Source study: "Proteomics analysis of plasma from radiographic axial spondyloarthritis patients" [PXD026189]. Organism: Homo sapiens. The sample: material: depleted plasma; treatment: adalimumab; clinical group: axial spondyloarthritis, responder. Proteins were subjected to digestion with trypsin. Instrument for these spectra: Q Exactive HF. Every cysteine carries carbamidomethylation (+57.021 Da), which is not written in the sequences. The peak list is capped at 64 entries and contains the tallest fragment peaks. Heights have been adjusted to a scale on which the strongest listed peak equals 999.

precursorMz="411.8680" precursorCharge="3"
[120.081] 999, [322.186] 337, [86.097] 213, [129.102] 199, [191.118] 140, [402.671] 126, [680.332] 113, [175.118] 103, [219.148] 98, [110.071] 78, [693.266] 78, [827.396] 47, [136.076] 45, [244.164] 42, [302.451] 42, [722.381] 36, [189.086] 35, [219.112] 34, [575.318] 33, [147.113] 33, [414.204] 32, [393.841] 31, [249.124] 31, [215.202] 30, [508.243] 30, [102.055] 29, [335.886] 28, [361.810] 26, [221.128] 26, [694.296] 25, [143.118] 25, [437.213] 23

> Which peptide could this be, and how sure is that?
FASTFDKN(deam)FR
Confidence: 0.99

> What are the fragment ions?
120.08	immonium F
322.19	y2
191.12	a2
680.33	y5
175.12	y1
827.40	y6
189.09	int(ST)
219.11	b2
414.20	y6++
249.12	int(TF)
508.24	y8++
221.13	int(TF-CO)
437.21	y3

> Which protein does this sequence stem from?
Protein Z-dependent protease inhibitor (SERPINA10, Q9UK55), residues 275 to 284.

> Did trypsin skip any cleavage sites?
1 found, after K7.